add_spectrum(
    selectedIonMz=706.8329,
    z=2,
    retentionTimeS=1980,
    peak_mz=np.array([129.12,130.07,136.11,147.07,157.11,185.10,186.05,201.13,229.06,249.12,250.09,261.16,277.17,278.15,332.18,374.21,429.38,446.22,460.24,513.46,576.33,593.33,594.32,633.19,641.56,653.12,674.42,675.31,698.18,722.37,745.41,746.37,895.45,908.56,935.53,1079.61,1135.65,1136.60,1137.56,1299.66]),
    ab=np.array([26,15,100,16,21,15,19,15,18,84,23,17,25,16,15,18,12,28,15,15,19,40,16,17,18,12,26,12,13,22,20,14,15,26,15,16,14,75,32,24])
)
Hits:
1. IYGGNWEFNNAK - 0.99
Cleavages seen: 9 of 11; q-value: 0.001; Protein match: cellulase (Ccel_0429, B8I5Z5); Protein positions: 55-66; Protein's organism: Ruminiclostridium cellulolyticum; Peptide ends: one end was not made by the enzyme
Interpreted peaks: 129.12 is y1-18; 136.11 is Y immonium; 147.07 is y1; 201.13 is y2-17; 249.12 is a2; 277.17 is b2; 332.18 is y3; 374.21 is b4-17; 446.22 is y4; 576.33 is y5-17; 593.33 is y5; 594.32 is y5 13C; 698.18 is precursor-18^2; 722.37 is y6; 908.56 is y7; 1079.61 is y9; 1136.60 is y10; 1137.56 is y10 13C; 1299.66 is y11

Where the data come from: A four-species synthetic wetland community (cellulolytic fermenter, sulfate reducer, hydrogenotrophic and acetoclastic methanogens) was grown on cellulose for 7 days, with or without daily sulfate addition, to study cross-feeding and the response to sulfate intrusion. Recorded for this sample: organism: Ruminiclostridium cellulolyticum + Desulfovibrio vulgaris + Methanospirillum hungatei + Methanosaeta concilii; strain: H10 + Hildenborough + JF-1 + GP6; material: cells (quad-culture cell pellet); medium: modified VM medium with 10 g/L cellulose. Digestion of the proteins employed trypsin. MS2 spectra: HCD, acquired on LTQ Orbitrap Elite. Fragment m/z values are accurate only to about 0.5.